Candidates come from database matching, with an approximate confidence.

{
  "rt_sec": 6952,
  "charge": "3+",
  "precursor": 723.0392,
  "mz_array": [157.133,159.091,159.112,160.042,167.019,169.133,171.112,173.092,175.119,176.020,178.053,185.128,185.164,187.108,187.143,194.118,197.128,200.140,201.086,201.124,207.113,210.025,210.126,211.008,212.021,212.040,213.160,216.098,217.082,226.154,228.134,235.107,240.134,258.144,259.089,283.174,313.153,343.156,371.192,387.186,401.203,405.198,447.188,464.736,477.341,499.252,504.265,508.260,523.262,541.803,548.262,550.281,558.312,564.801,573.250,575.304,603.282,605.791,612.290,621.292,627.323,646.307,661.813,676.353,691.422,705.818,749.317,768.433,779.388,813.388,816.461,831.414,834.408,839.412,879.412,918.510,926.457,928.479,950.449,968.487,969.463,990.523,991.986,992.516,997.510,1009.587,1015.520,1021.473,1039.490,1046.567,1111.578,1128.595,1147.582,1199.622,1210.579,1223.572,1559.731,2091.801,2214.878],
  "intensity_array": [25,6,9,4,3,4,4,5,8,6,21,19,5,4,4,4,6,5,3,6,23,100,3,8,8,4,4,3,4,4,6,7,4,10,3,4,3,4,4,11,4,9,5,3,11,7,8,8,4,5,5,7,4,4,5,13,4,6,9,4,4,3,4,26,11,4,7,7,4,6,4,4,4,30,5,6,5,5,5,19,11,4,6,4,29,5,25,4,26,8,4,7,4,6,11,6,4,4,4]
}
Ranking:
1) ALEGPKQFGSLAEYTAVEEK [high]
Mass error: +5.2 ppm | Share of listed intensity explained: 36% | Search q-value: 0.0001 | Precursor neutral mass: 2166.096 Da | Order taken from the database: A1-L2, E3-G4, P5-G9, E18-K20
Annotated peaks: {"y7": 839.412, "b10-H2O": 997.510, "y6": 676.353, "y9": 1039.490, "a2": 157.133, "b10": 1015.520, "b2": 185.128, "y5": 575.304, "y3-H2O": 387.186, "y2-H2O": 258.144, "y3": 405.198, "b10++": 508.260, "y4": 504.265, "b10-H2O++": 499.252, "b11": 1128.595, "y18++": 991.986, "b12": 1199.622, "b9": 928.479, "y8-H2O": 950.449, "y9-H2O": 1021.473, "b11++": 564.801, "internal SLAE": 401.203, "b11-NH3": 1111.578, "b4": 371.192, "internal GPK": 283.174}

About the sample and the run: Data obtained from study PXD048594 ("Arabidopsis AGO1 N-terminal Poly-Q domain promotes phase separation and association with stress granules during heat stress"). Taxon: Arabidopsis thaliana. Proteolysis was carried out with trypsin. Acquisition was done on Q Exactive Plus.